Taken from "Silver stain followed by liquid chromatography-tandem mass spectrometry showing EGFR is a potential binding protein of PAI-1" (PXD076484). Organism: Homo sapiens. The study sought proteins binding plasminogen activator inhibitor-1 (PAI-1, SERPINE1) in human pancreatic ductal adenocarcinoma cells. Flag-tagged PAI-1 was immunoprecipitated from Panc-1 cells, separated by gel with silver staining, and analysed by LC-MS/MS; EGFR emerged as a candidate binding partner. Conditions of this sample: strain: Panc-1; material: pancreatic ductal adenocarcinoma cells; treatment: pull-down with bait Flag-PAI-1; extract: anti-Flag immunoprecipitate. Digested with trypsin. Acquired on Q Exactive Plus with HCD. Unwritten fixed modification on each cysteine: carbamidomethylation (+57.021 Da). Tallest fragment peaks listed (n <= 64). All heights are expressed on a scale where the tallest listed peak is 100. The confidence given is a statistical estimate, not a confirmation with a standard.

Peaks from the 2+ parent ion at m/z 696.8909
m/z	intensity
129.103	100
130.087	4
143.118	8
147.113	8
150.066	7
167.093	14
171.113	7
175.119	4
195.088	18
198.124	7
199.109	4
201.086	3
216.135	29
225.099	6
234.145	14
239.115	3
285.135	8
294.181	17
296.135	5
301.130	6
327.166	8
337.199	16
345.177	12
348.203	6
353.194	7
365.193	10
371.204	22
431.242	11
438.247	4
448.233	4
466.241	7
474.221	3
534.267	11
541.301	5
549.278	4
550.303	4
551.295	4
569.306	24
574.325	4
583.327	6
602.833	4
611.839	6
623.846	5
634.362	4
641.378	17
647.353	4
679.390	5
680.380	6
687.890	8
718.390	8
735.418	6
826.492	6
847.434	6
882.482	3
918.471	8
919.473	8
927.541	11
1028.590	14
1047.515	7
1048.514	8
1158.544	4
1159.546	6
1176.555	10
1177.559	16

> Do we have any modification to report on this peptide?
No, none.

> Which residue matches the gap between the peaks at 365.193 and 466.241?
The match is threonine (T): gap 101.048, residue mass 101.048.

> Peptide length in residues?
The peptide is 13 residues long.

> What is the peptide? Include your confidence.
GIGHTTGKPLHFK
Confidence in the match: 99%
Other contenders: none

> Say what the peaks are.
y1 (147.113), y2 (294.181), y3 (431.242), y5 (641.378), y7 (826.492), y8 (927.541), y9 (1028.590), y10(2+) (583.327), y11(2+) (611.839), b2 (171.113), b4 (365.193), b5 (466.241), b11(2+) (550.303), y1-H2O (129.103), y1-NH3 (130.087), y10-H2O(2+) (574.325), y11-H2O(2+) (602.833), b5-H2O (448.233), b6-H2O (549.278), b11-H2O(2+) (541.301), a2 (143.118), a4 (337.199), a5 (438.247), p-H2O(2+) (687.890), internal-GHT (296.135), internal-PLH (348.203)

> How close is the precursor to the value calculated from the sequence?
The theoretical value, m/z 696.8910, yields a relative error of -0.1 ppm.

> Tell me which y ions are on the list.
y1, y2, y3, y5, y7, y8, y9, y10 and y11.

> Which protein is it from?
Peptidyl-prolyl cis-trans isomerase D (PPID, Q08752), residues 57 to 69.